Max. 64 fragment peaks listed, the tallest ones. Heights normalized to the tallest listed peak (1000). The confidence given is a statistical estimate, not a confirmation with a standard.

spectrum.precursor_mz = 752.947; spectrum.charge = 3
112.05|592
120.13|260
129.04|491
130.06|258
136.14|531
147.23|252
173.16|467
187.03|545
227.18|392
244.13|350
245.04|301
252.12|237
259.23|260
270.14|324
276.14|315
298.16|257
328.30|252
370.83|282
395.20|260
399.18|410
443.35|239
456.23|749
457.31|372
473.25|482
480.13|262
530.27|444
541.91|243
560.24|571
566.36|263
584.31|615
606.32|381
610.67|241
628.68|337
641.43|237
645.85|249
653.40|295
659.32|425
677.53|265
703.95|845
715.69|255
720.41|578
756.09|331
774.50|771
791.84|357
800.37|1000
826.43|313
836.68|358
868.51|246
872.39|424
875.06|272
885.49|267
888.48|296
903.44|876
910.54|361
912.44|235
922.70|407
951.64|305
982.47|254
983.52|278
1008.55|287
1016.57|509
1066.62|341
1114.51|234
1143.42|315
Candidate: EDEGEPGDEGQLEDEGS[Phospho]QEK (99%)
Mods: phosphorylation on S17; Formula: C85H130N23O47P; Calculated mass: 2255.8227 Da; Explained intensity: 27%; Cleavages seen: 6 of 19; Taxon: Homo sapiens; Observed mass: 2255.819 Da
Interpreted peaks: y8-H3PO4 903.44, p-H3PO4 3+ 720.41, b5 560.24, y1-H2O 129.04, y4-H3PO4 473.25, y5-H3PO4 530.27, y6-H3PO4 659.32, y7 872.39, b12 2+ 628.68, y2 276.14, b11 1143.42, y2-NH3 259.23, b18-H2O 2+ 982.47, y1 147.23, y11-H2O 2+ 641.43, y9 1114.51

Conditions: Sample: Homo sapiens. Measured on Orbitrap Fusion Lumos. MS2 resolution: low (0.5 m/z tolerance).